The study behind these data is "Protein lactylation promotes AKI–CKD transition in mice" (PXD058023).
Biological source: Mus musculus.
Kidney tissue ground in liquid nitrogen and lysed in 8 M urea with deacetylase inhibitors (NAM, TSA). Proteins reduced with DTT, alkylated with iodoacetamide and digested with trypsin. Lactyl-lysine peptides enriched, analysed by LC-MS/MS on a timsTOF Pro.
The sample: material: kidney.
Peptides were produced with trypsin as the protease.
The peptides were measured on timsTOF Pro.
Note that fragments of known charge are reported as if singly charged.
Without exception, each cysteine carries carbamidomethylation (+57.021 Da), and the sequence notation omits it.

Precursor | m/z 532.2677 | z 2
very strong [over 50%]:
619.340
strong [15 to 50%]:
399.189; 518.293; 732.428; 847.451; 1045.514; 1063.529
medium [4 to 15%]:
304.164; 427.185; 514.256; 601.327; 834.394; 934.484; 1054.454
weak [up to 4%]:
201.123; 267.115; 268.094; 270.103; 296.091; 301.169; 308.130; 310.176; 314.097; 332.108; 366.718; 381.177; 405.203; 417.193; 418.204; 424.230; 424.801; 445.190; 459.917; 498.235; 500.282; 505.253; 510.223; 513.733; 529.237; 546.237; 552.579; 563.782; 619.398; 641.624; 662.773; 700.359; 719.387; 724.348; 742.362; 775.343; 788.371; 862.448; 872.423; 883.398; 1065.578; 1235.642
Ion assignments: {"301.169": "y4-H2O++", "304.164": "y2", "310.176": "y4++", "314.097": "b3-H2O", "332.108": "b3", "366.718": "y5++", "424.230": "y6++", "427.185": "b4-H2O", "445.190": "b4", "500.282": "y3-H2O", "518.293": "y3", "546.237": "b5", "601.327": "y4-H2O", "619.340": "y4", "732.428": "y5", "742.362": "b6-H2O", "847.451": "y6", "934.484": "y7", "1063.529": "precursor"}
Best match: ESDITK(+86.04)ER
How sure: fairly high, 90%
Molecular formula: C43H74N12O19
Monoisotopic mass: 1062.5193 Da
Precursor mass error: +1.4 ppm
Backbone bonds with an ion: 6 of 7
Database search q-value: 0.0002
From protein: T-complex protein 1 subunit alpha (Tcp1, P11983)
Position in protein: 267-274
Species: Mus musculus
Residues the ladder does not order: E7-R8